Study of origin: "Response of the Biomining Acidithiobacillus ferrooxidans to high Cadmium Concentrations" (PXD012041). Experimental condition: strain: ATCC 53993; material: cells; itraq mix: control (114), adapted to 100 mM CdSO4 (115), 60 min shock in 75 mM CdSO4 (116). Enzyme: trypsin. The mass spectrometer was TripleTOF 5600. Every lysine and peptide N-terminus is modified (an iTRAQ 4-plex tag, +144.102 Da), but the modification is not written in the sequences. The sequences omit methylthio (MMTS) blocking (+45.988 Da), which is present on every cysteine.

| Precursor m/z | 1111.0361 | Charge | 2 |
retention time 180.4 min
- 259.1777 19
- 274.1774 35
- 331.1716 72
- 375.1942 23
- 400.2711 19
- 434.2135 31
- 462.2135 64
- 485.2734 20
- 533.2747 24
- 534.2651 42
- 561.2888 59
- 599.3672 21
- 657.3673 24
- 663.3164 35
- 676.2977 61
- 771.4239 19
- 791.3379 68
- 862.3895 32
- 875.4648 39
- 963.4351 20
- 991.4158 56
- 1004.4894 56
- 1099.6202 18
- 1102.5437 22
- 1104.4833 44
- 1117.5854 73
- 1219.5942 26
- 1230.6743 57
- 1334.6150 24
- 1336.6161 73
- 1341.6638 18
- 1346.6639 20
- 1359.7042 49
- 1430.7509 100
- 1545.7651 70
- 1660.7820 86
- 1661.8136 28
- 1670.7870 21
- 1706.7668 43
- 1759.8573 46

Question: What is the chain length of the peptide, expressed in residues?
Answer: Number of residues: 18.

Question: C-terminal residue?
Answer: R = arginine.

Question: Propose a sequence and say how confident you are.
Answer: ADMVDDAELLELVEMEVR (0.99)

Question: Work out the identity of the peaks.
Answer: 534.2651 y4 | 663.3164 y5 | 875.4648 y7 | 1004.4894 y8 | 1117.5854 y9 | 1230.6743 y10 | 1359.7042 y11 | 1430.7509 y12 | 1545.7651 y13 | 1660.7820 y14 | 1759.8573 y15 | 331.1716 b2 | 462.2135 b3 | 561.2888 b4 | 676.2977 b5 | 791.3379 b6 | 862.3895 b7 | 991.4158 b8 | 1104.4833 b9 | 434.2135 a3 | 1102.5437 prec-NH3^2